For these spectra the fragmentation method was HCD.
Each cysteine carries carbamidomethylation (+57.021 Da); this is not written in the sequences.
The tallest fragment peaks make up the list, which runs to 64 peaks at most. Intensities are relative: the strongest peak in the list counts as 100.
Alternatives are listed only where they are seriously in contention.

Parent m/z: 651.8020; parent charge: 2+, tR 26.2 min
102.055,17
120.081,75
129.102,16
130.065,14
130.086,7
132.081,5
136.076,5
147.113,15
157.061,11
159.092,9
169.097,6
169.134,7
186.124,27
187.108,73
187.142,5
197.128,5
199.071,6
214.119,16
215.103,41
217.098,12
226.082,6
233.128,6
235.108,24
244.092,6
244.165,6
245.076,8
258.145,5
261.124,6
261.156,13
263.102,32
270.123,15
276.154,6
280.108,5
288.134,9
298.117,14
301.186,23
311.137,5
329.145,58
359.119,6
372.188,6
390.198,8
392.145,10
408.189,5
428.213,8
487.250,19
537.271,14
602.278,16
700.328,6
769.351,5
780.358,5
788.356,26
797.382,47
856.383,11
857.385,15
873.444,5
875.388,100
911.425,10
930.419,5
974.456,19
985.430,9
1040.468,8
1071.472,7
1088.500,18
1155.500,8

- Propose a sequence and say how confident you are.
  - DVNVSWDGEGPK | 0.99

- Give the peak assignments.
  102.055 is E immonium, 129.102 is y1-H2O, 130.086 is y1-NH3, 147.113 is y1, 159.092 is W immonium, 186.124 is internal-VN-CO, 187.108 is a2, 214.119 is internal-VN, 215.103 is b2, 226.082 is internal-GEG-H2O, 244.092 is internal-GEG, 244.165 is y2, 301.186 is y3, 311.137 is b3-H2O, 329.145 is b3, 359.119 is internal-DGEG, 428.213 is b4, 487.250 is y5, 602.278 is y6, 788.356 is y7, 857.385 is y8-H2O, 875.388 is y8, 974.456 is y9, 1071.472 is y10-NH3, 1088.500 is y10

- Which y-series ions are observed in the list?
  y1, y2, y3, y5, y6, y7, y8, y9 and y10.

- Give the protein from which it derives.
  Pyruvate dehydrogenase protein X component, mitochondrial (PDHX, O00330), residues 345 to 356.